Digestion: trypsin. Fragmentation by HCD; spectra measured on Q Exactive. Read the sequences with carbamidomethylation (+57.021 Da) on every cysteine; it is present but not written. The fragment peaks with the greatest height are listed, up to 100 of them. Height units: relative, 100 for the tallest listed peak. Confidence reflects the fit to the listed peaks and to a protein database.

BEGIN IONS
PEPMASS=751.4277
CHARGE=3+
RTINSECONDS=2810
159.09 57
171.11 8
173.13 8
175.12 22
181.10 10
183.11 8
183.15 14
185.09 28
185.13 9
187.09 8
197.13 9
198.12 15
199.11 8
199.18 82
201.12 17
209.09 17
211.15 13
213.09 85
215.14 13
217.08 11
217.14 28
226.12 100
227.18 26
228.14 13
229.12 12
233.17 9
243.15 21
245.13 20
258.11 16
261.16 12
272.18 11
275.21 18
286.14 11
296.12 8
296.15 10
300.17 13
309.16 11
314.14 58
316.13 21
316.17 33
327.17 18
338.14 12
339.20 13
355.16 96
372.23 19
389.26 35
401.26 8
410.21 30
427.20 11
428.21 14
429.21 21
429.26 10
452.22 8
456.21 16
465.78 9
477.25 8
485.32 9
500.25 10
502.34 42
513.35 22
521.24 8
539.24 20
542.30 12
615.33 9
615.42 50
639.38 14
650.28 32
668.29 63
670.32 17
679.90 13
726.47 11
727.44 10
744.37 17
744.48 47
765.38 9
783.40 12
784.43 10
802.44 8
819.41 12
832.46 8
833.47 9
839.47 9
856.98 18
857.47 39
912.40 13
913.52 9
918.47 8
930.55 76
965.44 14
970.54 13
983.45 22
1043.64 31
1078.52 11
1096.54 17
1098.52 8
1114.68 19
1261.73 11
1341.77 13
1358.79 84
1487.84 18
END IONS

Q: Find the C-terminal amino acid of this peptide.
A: Lysine, i.e. K.

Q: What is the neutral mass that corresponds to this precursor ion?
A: Neutral mass = 3 × (m/z − 1.00728) = 2251.261 Da.

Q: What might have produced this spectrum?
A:
* ILPDTPQEPFALWEILNKK (99%)

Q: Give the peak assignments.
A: 355.16 -> internal-PQE, 1358.79 -> y11, 199.18 -> a2, 930.55 -> y7, 668.29 -> internal-PDTPQE, 314.14 -> internal-PDT, 159.09 -> W immonium, 615.42 -> y5, 502.34 -> y4, 389.26 -> y3, 316.17 -> internal-PFA, 1043.64 -> y8, 227.18 -> b2, 1114.68 -> y9, 372.23 -> y3-NH3, 327.17 -> internal-TPQ, 275.21 -> y2, 856.98 -> y14++, 1487.84 -> y12, 456.21 -> internal-TPQE, 1341.77 -> y11-NH3, 679.90 -> y11++, 542.30 -> internal-LWEI, 726.47 -> y6-H2O, 309.16 -> internal-TPQ-H2O, 1261.73 -> y10, 500.25 -> internal-ALWE, 727.44 -> y6-NH3, 615.33 -> internal-PFALW, 913.52 -> y7-NH3, 485.32 -> y4-NH3, 465.78 -> y7++, 452.22 -> internal-PQEP

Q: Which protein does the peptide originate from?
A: Collagen alpha-1(XIV) chain (Col14a1, A6HRH1, Rattus norvegicus), residues 1292 to 1310; the same sequence is also encoded elsewhere (other genes: 1).